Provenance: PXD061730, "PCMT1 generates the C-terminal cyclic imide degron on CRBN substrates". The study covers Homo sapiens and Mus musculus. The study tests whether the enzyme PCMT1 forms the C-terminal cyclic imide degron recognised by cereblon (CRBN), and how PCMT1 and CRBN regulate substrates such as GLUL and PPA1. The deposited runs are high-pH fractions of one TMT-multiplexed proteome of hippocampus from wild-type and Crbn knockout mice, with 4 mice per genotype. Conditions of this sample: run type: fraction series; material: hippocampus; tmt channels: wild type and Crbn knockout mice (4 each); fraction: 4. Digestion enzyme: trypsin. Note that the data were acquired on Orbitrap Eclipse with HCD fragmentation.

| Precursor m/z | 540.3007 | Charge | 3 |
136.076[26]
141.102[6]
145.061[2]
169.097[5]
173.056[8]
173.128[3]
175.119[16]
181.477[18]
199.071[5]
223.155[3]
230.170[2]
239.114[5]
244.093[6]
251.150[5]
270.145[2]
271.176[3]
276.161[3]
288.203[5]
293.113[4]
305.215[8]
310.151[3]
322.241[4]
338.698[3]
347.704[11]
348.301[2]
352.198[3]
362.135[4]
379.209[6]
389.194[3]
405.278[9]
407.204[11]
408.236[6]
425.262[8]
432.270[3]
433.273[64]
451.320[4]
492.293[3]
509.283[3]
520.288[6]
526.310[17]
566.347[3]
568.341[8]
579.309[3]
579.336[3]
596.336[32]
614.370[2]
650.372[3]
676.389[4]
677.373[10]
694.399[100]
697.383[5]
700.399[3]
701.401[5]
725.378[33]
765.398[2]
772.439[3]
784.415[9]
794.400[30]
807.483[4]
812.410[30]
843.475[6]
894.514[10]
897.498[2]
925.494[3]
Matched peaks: {"175.12": "y1", "288.20": "y2", "425.26": "y3", "526.31": "y4", "694.40": "y6", "347.70": "y6^2", "807.48": "y7", "894.51": "y8", "433.27": "b1", "596.34": "b2", "725.38": "b3", "812.41": "b4", "925.49": "b5", "271.18": "y2-NH3", "408.24": "y3-NH3", "509.28": "y4-NH3", "579.34": "y5-H2O", "676.39": "y6-H2O", "677.37": "y6-NH3", "338.70": "y6-H2O^2", "579.31": "b2-NH3", "794.40": "b4-H2O", "405.28": "a1", "568.34": "a2", "697.38": "a3", "784.42": "a4", "897.50": "a5", "141.10": "int PA-CO", "169.10": "int PA", "223.16": "int HI-CO", "239.11": "int TH", "251.15": "int HI", "270.15": "int PAT", "293.11": "int YE", "310.15": "int ATH", "352.20": "int THI", "407.20": "int PATH", "520.29": "int PATHI", "136.08": "imm. Y", "305.22": "whole tag"}
Top hit: [TMTpro]-QYESLPATHIR
ID confidence: 99%
Mods: a TMTpro tag on the N-terminus; Formula: C66[13C]7H116N18[15N]2O21; Bond coverage: 9 of 10; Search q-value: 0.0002; Order not fixed by the main ion series: P6-A7